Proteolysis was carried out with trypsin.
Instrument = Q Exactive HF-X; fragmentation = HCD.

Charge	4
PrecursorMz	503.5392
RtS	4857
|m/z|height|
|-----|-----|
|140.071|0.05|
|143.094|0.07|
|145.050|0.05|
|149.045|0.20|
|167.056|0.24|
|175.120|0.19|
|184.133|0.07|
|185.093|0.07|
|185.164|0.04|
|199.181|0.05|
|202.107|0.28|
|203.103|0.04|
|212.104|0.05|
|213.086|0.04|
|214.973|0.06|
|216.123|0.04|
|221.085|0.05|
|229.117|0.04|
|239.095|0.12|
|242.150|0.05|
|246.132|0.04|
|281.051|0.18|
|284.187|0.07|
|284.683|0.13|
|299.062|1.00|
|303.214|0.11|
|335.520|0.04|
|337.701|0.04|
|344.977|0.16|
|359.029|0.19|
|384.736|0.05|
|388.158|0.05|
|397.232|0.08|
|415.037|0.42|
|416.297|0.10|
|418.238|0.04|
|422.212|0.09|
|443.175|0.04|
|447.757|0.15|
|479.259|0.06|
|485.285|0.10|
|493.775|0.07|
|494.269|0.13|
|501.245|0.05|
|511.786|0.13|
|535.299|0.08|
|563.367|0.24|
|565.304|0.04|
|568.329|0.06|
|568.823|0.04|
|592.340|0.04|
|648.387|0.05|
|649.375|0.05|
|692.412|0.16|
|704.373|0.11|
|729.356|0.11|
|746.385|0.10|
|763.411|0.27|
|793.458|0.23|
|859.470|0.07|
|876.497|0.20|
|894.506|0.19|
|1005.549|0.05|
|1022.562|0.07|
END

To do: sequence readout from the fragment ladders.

The precursor's neutral mass is 2010.128 Da, given m/z 503.5392 and charge 4+.

Here is the y series, read from the C-terminus and starting from water plus a proton (19.018):
y1 175.120: +156.102 = R
y2 303.214: +128.094 = K
y3 416.297: +113.083 = L/I
y4 563.367: +147.070 = F
y5 692.412: +129.045 = E
y6 793.458: +101.046 = T
y7 894.506: +101.048 = T
y8 1022.562: +128.056 = Q
MH+ - last y ion: 988.57 = an unassigned stretch

Series: b; read from: N-terminus; start: a proton (1.007):
b(n) 422.212: +421.205 = an unassigned stretch
b(n) 535.299: +113.087 = L/I
b(n) 648.387: +113.088 = L/I
b(n) 763.411: +115.024 = D
b(n) 876.497: +113.086 = L/I

Between the cleavages of b 876.497 and y 1022.562, by the precursor mass: 113.08 = L/I

Combined: {421.205}LLDLLQTTEFLKR. These steps give only the mass of each gap. Any L could be I.

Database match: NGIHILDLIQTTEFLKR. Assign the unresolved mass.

421.205 = NGIH (calculated 421.207)
Calculated mass 2010.126 Da; observed 2010.128 Da.

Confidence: firm, 99%
Peaks accounted for: y1 (175.120) | y2 (303.214) | y3 (416.297) | y4 (563.367) | y5 (692.412) | y6 (793.458) | y6++ (397.232) | y7 (894.506) | y7++ (447.757) | y8 (1022.562) | y8++ (511.786) | y9++ (568.329) | b4 (422.212) | b5 (535.299) | b6 (648.387) | b7 (763.411) | b8 (876.497) | y5-H2O++ (337.701) | b7-NH3 (746.385) | b8-NH3 (859.470) | internal HILD (479.259)